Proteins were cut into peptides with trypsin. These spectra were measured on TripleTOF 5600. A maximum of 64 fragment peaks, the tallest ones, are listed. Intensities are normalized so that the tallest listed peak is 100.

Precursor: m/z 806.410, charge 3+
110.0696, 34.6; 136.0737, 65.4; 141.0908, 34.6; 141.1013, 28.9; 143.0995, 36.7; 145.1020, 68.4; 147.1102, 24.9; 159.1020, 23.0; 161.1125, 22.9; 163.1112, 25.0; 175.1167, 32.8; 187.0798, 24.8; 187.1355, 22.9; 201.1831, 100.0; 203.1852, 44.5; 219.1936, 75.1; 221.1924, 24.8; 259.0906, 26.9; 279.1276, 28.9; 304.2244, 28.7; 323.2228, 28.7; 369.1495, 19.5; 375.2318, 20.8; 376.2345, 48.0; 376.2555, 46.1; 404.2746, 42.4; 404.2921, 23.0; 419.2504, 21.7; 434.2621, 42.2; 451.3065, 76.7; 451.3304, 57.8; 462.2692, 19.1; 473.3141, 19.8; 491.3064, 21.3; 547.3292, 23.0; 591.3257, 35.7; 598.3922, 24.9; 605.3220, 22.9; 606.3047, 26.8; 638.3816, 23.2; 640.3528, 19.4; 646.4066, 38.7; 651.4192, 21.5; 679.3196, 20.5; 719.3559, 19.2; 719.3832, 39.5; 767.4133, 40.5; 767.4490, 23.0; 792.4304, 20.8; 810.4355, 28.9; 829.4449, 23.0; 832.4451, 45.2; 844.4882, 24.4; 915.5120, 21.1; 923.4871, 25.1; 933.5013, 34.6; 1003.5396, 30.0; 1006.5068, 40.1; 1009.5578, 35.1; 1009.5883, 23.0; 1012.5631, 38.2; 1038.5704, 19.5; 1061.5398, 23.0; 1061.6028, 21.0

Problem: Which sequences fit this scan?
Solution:
1. (itraq8)-AYTTSIANTETQLQESSIR, probability 99%

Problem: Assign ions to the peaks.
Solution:
136.0737,imm. Y
175.1167,y1
375.2318,y3
376.2555,b1
462.2692,y4
640.3528,b3
719.3559,y6
810.4355,b5-H2O
832.4451,y7
1012.5631,b7
1061.5398,y9